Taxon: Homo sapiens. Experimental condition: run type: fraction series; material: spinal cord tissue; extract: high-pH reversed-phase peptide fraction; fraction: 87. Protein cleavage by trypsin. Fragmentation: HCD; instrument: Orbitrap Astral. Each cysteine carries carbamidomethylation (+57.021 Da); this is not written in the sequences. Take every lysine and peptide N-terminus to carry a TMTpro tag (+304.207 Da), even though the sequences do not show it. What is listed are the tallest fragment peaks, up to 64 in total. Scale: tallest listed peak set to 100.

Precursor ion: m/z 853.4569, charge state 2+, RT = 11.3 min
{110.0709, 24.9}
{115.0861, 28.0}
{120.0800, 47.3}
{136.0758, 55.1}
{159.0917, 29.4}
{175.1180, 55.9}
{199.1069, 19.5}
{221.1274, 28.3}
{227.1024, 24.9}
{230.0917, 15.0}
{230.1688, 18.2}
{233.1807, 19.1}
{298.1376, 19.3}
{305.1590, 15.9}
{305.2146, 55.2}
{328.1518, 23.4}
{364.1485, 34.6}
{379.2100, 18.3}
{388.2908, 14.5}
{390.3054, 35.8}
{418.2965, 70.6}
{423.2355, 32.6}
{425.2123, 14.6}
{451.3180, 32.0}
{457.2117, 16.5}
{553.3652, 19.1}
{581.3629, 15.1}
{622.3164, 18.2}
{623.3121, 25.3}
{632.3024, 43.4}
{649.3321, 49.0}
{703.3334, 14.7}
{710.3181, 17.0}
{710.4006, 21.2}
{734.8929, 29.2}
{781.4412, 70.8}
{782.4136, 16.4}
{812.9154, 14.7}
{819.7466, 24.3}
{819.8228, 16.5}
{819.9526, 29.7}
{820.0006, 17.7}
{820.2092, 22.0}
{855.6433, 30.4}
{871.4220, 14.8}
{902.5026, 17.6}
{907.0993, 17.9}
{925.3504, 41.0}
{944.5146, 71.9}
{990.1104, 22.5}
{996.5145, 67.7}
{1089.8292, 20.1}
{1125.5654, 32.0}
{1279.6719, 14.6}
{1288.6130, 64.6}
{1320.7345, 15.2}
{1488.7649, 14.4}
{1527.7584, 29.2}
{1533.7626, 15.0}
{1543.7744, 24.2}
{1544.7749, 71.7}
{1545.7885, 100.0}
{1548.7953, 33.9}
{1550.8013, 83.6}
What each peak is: {"F immonium": 120.0800, "Y immonium": 136.0758, "y1": 175.1180, "y2-17": 305.1590, "whole tag": 305.2146, "int PET": 328.1518, "int YEA": 364.1485, "a1": 390.3054, "b1": 418.2965, "y3": 423.2355, "a2": 553.3652, "b2": 581.3629, "y5-17": 632.3024, "y5": 649.3321, "b3": 710.4006, "b4": 781.4412, "b5": 944.5146, "y8": 996.5145, "y9": 1125.5654, "y10": 1288.6130}
Assignment: LYEAYLPETFR
Confidence in the match: 99%
Other possibilities: none
Chemical formula: C75[13C]7H121N15[15N]2O22
Precursor mass error: -3.2 ppm
Matched intensity: 44%
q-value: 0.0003
Species: Homo sapiens